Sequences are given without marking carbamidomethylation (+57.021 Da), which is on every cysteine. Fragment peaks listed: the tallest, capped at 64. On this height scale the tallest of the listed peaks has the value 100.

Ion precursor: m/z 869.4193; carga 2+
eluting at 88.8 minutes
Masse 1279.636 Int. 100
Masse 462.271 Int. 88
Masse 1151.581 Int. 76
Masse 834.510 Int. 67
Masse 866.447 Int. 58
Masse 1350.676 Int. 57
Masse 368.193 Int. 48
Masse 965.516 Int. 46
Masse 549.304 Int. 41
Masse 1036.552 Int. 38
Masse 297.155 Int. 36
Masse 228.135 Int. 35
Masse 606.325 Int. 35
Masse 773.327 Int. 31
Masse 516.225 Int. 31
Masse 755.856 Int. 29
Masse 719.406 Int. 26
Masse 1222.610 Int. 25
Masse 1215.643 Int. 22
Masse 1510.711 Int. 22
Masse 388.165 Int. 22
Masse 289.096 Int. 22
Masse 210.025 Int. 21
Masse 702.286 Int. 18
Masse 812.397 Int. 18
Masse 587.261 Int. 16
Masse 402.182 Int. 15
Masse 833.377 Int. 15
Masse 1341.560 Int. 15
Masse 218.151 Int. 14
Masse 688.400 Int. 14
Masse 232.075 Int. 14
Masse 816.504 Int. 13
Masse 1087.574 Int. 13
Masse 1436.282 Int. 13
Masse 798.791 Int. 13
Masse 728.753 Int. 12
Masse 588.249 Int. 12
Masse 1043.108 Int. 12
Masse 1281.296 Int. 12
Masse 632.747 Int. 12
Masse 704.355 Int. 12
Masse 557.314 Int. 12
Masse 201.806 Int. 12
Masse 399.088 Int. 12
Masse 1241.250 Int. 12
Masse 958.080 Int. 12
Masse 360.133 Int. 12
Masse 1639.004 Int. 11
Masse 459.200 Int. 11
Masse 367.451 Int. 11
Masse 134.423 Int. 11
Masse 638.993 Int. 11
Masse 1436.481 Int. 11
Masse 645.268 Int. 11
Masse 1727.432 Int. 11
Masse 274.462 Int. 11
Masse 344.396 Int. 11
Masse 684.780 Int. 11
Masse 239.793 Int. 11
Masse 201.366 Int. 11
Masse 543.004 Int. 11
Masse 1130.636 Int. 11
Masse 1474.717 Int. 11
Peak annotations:
- 218.151: y2
- 462.271: y4
- 549.304: y5
- 606.325: y6
- 719.406: y7
- 866.447: y8
- 965.516: y9
- 1036.552: y10
- 1151.581: y11
- 1222.610: y12
- 1279.636: y13
- 1350.676: y14
- 1510.711: y15
- 755.856: y15++
- 812.397: y16++
- 228.135: b2
- 388.165: b3
- 459.200: b4
- 516.225: b5
- 587.261: b6
- 702.286: b7
- 773.327: b8
- 1087.574: y11-CH4SO
- 1215.643: y13-CH4SO
- 232.075: internal-CA
- 289.096: internal-CAG
- 360.133: internal-CAGA
- 402.182: internal-ICAG
First choice: [+43.0058]-AICAGADAVM[+15.9949]LGSPFAK - 75%; alternatively anything else - 25%

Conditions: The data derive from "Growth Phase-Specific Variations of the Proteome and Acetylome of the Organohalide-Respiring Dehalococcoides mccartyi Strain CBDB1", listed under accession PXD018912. The sample material stems from Dehalococcoides mccartyi CBDB1. Urea lysis with freeze/thaw and sonication, DTT/IAA, trypsin digestion, C18 desalting; acetyl-lysine peptides enriched with PTMScan antibody beads; nanoLC C18 100 min gradient, Orbitrap Fusion or Q Exactive HF, HCD data-dependent acquisition. Digested with trypsin.